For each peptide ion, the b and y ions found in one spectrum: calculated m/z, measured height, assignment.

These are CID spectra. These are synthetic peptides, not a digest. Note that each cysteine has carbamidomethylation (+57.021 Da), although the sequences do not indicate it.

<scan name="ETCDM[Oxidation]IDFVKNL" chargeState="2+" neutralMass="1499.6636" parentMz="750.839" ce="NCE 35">
<mzs>231.098 246.145 368.205 374.240 391.128 473.308 498.265 506.155 620.377 628.270 653.191 685.292 686.318 735.404 766.275 848.488 881.302 995.523 1028.370 1110.550 1127.438 1255.533 1270.581 1369.576 1371.628</mzs>
<intensities>0.7 21.8 0.8 100.0 1.5 31.5 1.2 3.8 36.1 10.8 9.8 70.8 16.7 48.9 11.6 14.4 18.1 9.9 20.3 71.4 88.8 27.8 6.4 1.6 1.7</intensities>
<assignment>"b2" "y2" "y6(2+)" "y3" "b3" "y4" "y8(2+)" "b4" "y5" "b10(2+)" "b5" "b11(2+)" "y11(2+)" "y6" "b6" "y7" "b7" "y8" "b8" "y9" "b9" "b10" "y10" "b11" "y11"</assignment>
</scan>

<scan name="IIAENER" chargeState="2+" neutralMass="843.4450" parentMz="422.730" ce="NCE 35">
<mzs>175.119 227.175 274.127 298.213 304.162 366.188 418.204 427.255 541.298 547.247 618.284 670.341 731.368</mzs>
<intensities>16.1 2.5 0.2 11.0 100.0 2.5 6.4 0.1 0.5 1.9 3.9 2.1 0.8</intensities>
<assignment>"y1" "b2" "y4(2+)" "b3" "y2" "y6(2+)" "y3" "b4" "b5" "y4" "y5" "b6" "y6"</assignment>
</scan>

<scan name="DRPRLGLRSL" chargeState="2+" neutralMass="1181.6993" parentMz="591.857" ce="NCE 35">
<mzs>219.134 272.135 273.174 348.201 369.188 375.235 404.743 407.767 456.293 482.794 488.319 526.310 534.343 545.341 638.373 658.425 695.395 808.479 814.526 911.578 964.580 1051.612 1067.680</mzs>
<intensities>1.0 1.3 0.2 0.2 0.3 0.6 2.1 0.4 5.1 4.4 0.9 16.7 100.0 3.0 1.3 2.0 0.4 0.6 1.0 4.0 0.1 0.5 0.1</intensities>
<assignment>"y2" "b2" "y5(2+)" "b6(2+)" "b3" "y3" "b7(2+)" "y7(2+)" "y8(2+)" "b8(2+)" "y4" "b9(2+)" "y9(2+)" "y5" "b5" "y6" "b6" "b7" "y7" "y8" "b8" "b9" "y9"</assignment>
</scan>

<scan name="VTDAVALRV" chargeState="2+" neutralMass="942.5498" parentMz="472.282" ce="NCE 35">
<mzs>201.123 274.187 279.192 314.711 316.150 372.224 387.187 387.271 413.743 422.748 458.309 486.256 557.293 557.377 628.414 670.377 743.441 826.478 844.489</mzs>
<intensities>13.0 12.8 0.2 0.1 5.6 1.1 39.6 39.6 100.0 2.6 56.7 19.9 38.8 38.8 9.9 7.6 38.7 12.0 3.6</intensities>
<assignment>"b2" "y2" "y5(2+)" "y6(2+)" "b3" "y7(2+)" "b4" "y3" "b8(2+)" "y8(2+)" "y4" "b5" "b6" "y5" "y6" "b7" "y7" "b8" "y8"</assignment>
</scan>

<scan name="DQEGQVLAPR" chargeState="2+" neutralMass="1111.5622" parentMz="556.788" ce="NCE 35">
<mzs>175.119 244.093 272.172 278.184 343.209 370.724 373.135 430.157 435.246 456.293 499.275 555.361 657.284 683.420 740.441 770.368 841.405 869.484 938.458</mzs>
<intensities>4.4 14.2 53.4 0.1 100.0 0.1 10.6 2.5 0.5 29.3 1.8 0.1 17.5 4.6 21.5 68.6 46.2 31.0 1.2</intensities>
<assignment>"y1" "b2" "y2" "y5(2+)" "y3" "y7(2+)" "b3" "b4" "y8(2+)" "y4" "y9(2+)" "y5" "b6" "y6" "y7" "b7" "b8" "y8" "b9"</assignment>
</scan>

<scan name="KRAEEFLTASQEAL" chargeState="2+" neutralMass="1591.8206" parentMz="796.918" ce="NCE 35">
<mzs>285.203 332.182 356.240 460.240 485.283 488.267 523.785 547.272 567.301 614.326 618.309 631.330 695.852 719.357 731.370 761.394 832.441 874.478 975.526 979.509 1046.563 1108.552 1133.595 1237.595 1261.654 1308.632 1390.696 1461.733 1464.733</mzs>
<intensities>1.1 1.6 0.9 2.3 5.0 2.3 2.6 4.8 2.2 14.5 3.2 15.4 76.0 8.2 100.0 12.5 4.2 37.3 13.9 2.8 33.8 1.4 8.0 0.3 7.4 0.4 0.8 0.1 2.1</intensities>
<assignment>"b2" "y3" "b3" "y4" "b4" "b8(2+)" "b9(2+)" "y5" "b10(2+)" "b5" "y6" "b11(2+)" "b12(2+)" "y7" "b13(2+)" "b6" "y8" "b7" "b8" "y9" "b9" "y10" "b10" "y11" "b11" "y12" "b12" "b13" "y13"</assignment>
</scan>

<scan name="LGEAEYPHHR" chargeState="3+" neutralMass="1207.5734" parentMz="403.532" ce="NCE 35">
<mzs>171.113 175.119 225.122 273.648 300.155 312.178 355.180 371.193 419.701 449.209 449.237 455.220 500.235 517.738 519.741 546.290 548.252 663.298 709.353 838.395 897.410 909.433</mzs>
<intensities>9.3 1.3 1.2 2.0 3.1 1.6 9.2 1.4 5.2 1.2 1.2 29.9 1.1 2.8 32.8 2.5 100.0 0.2 1.3 0.1 0.1 0.1</intensities>
<assignment>"b2" "y1" "y3(2+)" "y4(2+)" "b3" "y2" "y5(2+)" "b4" "y6(2+)" "b8(2+)" "y3" "y7(2+)" "b5" "b9(2+)" "y8(2+)" "y4" "y9(2+)" "b6" "y5" "y6" "b8" "y7"</assignment>
</scan>

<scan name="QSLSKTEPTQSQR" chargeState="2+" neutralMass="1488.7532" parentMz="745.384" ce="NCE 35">
<mzs>216.098 303.178 329.182 390.210 416.214 423.209 518.268 537.781 544.309 581.297 619.316 637.839 645.357 681.355 716.369 774.399 845.411 946.459 972.500 1074.554 1100.558 1161.586 1187.590 1274.670 1315.649</mzs>
<intensities>2.8 0.9 6.1 8.2 4.2 0.1 3.4 6.8 4.9 5.2 2.5 16.1 4.4 7.6 100.0 17.8 36.6 79.3 0.1 13.1 2.3 16.0 0.8 1.7 3.5</intensities>
<assignment>"b2" "y2" "b3" "y3" "b4" "y7(2+)" "y4" "y9(2+)" "b5" "y10(2+)" "y5" "y11(2+)" "b6" "y12(2+)" "y6" "b7" "y7" "y8" "b9" "y9" "b10" "y10" "b11" "y11" "b12"</assignment>
</scan>